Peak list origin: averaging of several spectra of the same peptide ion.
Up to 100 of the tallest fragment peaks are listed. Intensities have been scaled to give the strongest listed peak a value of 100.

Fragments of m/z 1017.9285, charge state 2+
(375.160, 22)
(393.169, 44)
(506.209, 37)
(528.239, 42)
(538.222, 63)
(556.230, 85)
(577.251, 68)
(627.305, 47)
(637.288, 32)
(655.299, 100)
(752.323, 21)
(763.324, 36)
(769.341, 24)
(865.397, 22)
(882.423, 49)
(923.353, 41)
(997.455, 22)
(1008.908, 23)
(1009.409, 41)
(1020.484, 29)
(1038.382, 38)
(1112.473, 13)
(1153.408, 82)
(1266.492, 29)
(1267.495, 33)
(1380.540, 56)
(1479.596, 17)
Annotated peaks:
  506.209 y4
  577.251 y5 +A
  763.324 y6 +W
  923.353 y7 +C(+57.02)
  1038.382 y8 +D
  1153.408 y9 +D
  1266.492 y10 +L
  1380.540 y11 +N
  1479.596 y12 +V
  393.169 b4
  556.230 b5 +Y
  655.299 b6 +V
  769.341 b7 +N
  882.423 b8 +L
  997.455 b9 +D
  1112.473 b10 +D
  375.160 b4-H2O
  538.222 b5-H2O
  637.288 b6-H2O
  752.323 b7-NH3
  865.397 b8-NH3
  528.239 a5
  627.305 a6
  1008.908 p-H2O(2+)
  1009.409 p-NH3(2+)
  1267.495 y10 iso1
Putative IDs:
1. AGYTYVNLDDC(+57.02)WADSER	almost certain
Calculated mass: 2033.8425 Da | Explained intensity: 97% | Cleavages seen: 10 of 16 | Order not shown by the fragments: A1-T4, D14-R17

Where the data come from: The sample is from Zea mays. MS2 fragmentation method: CID.